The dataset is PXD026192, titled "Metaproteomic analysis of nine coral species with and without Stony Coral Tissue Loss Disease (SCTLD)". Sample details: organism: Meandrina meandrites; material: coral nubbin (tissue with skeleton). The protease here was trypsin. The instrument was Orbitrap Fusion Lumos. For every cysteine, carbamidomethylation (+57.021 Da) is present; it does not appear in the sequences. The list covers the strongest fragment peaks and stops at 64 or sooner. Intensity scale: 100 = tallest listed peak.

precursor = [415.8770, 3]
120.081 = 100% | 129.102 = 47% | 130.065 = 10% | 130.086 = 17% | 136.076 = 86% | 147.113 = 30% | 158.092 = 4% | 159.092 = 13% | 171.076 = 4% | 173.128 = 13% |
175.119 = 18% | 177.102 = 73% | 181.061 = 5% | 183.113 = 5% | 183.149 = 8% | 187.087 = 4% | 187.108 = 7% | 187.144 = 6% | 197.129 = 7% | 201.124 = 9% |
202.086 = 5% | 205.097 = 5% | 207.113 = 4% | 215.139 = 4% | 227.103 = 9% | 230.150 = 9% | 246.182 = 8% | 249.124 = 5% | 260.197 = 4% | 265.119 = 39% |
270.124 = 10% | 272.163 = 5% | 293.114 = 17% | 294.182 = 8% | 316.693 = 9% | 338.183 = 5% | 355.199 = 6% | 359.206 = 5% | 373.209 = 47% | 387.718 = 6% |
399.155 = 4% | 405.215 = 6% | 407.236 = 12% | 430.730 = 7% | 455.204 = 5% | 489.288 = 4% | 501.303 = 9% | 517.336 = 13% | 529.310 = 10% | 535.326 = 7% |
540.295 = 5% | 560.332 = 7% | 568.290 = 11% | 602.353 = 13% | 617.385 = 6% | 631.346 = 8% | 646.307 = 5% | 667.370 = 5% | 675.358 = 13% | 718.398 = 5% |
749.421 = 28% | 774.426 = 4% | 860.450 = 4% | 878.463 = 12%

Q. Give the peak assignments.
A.
m/z 147.113: y1 +K
m/z 373.209: y3 +PE
m/z 187.108: y3^2+
m/z 501.303: y4 +K
m/z 602.353: y5 +T
m/z 749.421: y6 +F
m/z 878.463: y7 +E
m/z 205.097: b2 +GF
m/z 129.102: y1-18
m/z 130.086: y1-17
m/z 355.199: y3-18
m/z 860.450: y7-18
m/z 430.730: y7-18^2+
m/z 187.087: b2-18
m/z 177.102: a2
m/z 227.103: int(PE)
m/z 230.150: int(TK)
m/z 249.124: int(FT)
m/z 265.119: int(YE-28)
m/z 293.114: int(YE)
m/z 120.081: imm F
m/z 136.076: imm Y

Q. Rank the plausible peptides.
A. {"GFYEFTKPEK": "secure"}